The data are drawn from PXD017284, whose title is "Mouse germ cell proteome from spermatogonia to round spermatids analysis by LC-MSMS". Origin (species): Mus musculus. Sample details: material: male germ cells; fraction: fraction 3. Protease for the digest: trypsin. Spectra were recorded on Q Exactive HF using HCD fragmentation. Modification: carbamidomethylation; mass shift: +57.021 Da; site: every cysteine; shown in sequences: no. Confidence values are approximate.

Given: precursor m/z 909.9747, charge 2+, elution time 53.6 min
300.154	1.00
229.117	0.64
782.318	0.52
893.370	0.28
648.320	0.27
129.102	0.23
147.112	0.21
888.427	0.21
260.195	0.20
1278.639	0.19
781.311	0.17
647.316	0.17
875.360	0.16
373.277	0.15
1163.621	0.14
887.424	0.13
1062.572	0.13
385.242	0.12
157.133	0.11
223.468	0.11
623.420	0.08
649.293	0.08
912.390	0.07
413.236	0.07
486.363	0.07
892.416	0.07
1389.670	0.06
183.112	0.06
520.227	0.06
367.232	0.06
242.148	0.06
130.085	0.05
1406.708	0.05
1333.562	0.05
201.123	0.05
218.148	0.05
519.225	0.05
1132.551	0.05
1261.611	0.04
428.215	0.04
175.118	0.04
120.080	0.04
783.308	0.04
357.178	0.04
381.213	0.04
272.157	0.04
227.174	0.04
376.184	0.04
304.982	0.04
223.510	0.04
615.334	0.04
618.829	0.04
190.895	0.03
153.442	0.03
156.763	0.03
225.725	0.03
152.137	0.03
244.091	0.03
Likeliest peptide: LDALQDTGMNHHLLLK
Confidence: 0.99
Modifications: none
Molecular formula: C79H131N23O24S
Share of listed intensity explained: 53%
Bonds covered: 11 of 15
Source protein: Nucleobindin-2 (Nucb2, P81117)
Neutral mass: 1817.935 Da
Assigned peaks:
147.112 → y1+
260.195 → y2+
373.277 → y3+
486.363 → y4+
623.420 → y5+
1062.572 → y9+
1163.621 → y10+
1278.639 → y11+
1406.708 → y12+
229.117 → b2+
300.154 → b3+
413.236 → b4+
129.102 → y1-H2O+
130.085 → y1-NH3+
1261.611 → y11-NH3+
1389.670 → y12-NH3+
201.123 → a2+
272.157 → a3+
385.242 → a4+
227.174 → int(LL)
242.148 → int(LQ)
244.091 → int(QD)